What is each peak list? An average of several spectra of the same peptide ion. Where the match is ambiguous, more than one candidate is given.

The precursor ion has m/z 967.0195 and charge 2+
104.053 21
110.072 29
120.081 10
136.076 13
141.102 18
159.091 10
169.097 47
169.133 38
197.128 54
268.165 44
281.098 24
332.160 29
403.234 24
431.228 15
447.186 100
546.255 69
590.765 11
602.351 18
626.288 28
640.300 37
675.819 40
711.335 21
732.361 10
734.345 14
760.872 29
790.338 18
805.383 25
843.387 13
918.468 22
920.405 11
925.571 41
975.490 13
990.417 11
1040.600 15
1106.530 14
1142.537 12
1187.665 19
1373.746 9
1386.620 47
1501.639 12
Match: LGVTTSWF(deam)DPLIGADIVK, probability 0.60 / other, probability 0.40
Identified fragments:
- 602.35: y6
- 925.57: y9
- 1040.60: y10
- 990.42: b9-H2O
- 120.08: imm(F)
- 159.09: imm(W)

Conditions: Species sampled: Escherichia coli. Fragmented by HCD.